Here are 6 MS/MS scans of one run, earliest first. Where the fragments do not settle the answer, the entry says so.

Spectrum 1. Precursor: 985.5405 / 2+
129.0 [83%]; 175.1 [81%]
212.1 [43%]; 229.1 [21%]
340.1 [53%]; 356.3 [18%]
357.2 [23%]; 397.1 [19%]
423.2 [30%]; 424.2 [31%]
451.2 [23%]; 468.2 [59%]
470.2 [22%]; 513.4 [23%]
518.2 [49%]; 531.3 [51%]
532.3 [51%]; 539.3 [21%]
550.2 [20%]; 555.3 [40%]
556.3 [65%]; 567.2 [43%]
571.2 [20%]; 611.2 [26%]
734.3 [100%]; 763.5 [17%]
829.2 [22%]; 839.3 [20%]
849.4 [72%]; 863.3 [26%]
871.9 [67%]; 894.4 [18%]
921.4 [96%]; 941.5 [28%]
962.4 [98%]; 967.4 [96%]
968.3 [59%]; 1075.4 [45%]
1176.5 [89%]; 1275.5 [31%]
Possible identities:
  VKPNQQVTIIDSEGK[Carbamidomethyl]TR - 0.70
Assigned peaks:
* 175.1 = y1
* 518.2 = y4
* 734.3 = y6
* 849.4 = y7
* 962.4 = y8
* 1075.4 = y9
* 1176.5 = y10
* 1275.5 = y11
* 871.9 = y15 2+
* 567.2 = b5
* 550.2 = b5-NH3
* 539.3 = a5
* 863.3 = y15-H2O 2+ or y15-NH3 2+

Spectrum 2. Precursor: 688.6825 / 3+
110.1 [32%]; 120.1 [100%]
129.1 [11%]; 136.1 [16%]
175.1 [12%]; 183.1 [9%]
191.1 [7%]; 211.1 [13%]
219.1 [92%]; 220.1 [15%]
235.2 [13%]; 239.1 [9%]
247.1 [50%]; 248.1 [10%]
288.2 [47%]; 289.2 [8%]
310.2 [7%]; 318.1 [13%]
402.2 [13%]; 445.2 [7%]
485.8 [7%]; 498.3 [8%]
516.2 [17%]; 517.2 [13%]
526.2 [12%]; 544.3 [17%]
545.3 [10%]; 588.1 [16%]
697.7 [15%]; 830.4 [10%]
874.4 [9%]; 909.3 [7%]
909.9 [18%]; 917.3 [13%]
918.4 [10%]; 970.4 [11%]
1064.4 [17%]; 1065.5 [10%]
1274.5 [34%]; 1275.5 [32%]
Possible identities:
  VFAYATHPIFSGNAANN[Deamidated]LR - 0.50
  VFAYATHPIFSGNAAN[Deamidated]NLR - 0.45
Assigned peaks (top candidate):
* 175.1 = y1
* 288.2 = y2
* 517.2 = y4
* 830.4 = y8
* 917.3 = y9
* 1064.4 = y10
* 1274.5 = y12
* 874.4 = y16 2+
* 909.9 = y17 2+
* 247.1 = b2
* 318.1 = b3
* 219.1 = a2
* 110.1 = H immonium
* 120.1 = F immonium
* 136.1 = Y immonium
* 918.4 = y9 13C
* 1065.5 = y10 13C
* 1275.5 = y12 13C

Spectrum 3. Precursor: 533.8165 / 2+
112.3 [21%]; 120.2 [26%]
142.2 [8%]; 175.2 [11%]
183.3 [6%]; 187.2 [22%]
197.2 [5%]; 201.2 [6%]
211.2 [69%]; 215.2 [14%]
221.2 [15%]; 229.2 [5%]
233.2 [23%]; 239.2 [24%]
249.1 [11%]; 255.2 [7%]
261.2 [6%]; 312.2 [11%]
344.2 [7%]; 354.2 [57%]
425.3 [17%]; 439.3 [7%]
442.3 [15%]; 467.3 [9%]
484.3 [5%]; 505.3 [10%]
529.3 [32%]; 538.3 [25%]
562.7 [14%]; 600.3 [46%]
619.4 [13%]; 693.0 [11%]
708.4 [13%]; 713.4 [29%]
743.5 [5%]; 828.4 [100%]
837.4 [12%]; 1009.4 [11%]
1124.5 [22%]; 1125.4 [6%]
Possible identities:
  [Delta:H(2)C(2)]-VLDLASPIGR - 0.85
Error: +0.2 ppm
Assigned peaks:
* 175.2 = y1
* 442.3 = y4
* 529.3 = y5
* 600.3 = y6
* 713.4 = y7
* 828.4 = y8
* 239.2 = b2
* 354.2 = b3
* 467.3 = b4
* 538.3 = b5
* 215.2 = y2-NH3
* 425.3 = y4-NH3
* 221.2 = b2-H2O
* 211.2 = a2
* 439.3 = a4

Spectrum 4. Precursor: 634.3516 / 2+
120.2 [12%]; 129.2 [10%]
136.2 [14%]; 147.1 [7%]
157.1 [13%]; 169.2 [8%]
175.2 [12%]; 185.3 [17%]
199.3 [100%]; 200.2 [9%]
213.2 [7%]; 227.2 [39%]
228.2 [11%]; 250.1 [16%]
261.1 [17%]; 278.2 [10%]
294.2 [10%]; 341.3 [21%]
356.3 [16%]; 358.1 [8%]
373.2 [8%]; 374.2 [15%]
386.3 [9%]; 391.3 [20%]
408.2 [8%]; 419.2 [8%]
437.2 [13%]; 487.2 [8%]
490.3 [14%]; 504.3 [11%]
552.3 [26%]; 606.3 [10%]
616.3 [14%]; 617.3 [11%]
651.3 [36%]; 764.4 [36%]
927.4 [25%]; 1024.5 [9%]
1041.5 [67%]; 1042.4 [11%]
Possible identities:
  LINYLVDE[Methyl]FK - 0.90
Error: +2.1 ppm
Assigned peaks:
* 147.1 = y1
* 294.2 = y2
* 437.2 = y3
* 552.3 = y4
* 651.3 = y5
* 764.4 = y6
* 927.4 = y7
* 1041.5 = y8
* 227.2 = b2
* 341.3 = b3
* 504.3 = b4
* 419.2 = y3-H2O
* 1024.5 = y8-NH3
* 487.2 = b4-NH3
* 199.3 = a2
* 120.2 = F immonium
* 136.2 = Y immonium
* 1042.4 = y8 13C

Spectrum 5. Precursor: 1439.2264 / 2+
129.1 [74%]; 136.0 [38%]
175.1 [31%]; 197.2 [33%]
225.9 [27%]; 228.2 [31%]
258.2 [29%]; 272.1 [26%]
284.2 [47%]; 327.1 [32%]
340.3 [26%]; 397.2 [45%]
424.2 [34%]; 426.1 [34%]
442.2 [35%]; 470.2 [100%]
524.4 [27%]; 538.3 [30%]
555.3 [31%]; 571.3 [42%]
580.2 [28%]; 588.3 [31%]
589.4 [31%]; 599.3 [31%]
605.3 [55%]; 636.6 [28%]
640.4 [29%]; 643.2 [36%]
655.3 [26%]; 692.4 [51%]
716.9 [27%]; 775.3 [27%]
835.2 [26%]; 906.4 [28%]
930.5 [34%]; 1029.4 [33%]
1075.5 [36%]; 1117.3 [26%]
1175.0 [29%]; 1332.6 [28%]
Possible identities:
  KILDPWLYSIDSLSEWHTSSLEEK with an M+1 precursor - 0.90
Assigned peaks:
* 605.3 = y5
* 692.4 = y6
* 930.5 = y8
* 1332.6 = y11
* 470.2 = b4
* 1029.4 = b8
* 716.9 = b12 2+
* 129.1 = y1-H2O
* 258.2 = y2-H2O
* 775.3 = y7-H2O
* 327.1 = a3
* 136.0 = Y immonium

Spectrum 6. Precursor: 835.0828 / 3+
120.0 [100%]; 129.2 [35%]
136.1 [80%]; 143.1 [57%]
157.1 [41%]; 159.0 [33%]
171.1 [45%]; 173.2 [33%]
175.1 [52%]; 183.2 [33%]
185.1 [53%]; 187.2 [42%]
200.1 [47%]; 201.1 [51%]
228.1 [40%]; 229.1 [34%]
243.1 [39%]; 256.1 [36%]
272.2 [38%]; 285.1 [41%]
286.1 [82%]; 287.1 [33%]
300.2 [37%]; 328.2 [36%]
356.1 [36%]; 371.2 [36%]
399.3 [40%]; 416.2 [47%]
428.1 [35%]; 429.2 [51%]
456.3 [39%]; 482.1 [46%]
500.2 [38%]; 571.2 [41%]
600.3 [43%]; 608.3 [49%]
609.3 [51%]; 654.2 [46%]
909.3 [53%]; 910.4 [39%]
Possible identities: unknown

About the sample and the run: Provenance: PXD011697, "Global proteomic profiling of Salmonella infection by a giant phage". The analysed material came from Salmonella phage SPN3US. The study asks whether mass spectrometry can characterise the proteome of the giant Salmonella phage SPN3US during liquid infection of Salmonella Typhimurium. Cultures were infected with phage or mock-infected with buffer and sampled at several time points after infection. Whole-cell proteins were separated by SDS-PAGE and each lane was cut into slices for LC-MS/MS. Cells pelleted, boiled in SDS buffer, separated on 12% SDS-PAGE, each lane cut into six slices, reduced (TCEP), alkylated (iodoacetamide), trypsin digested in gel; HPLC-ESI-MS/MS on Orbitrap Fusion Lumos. Sample conditions: material: cells; medium: M9CA medium with glucose. Proteins were cut into peptides with trypsin. Acquisition was done on Orbitrap Fusion Lumos. Expect fragment mass errors of up to 0.5 m/z.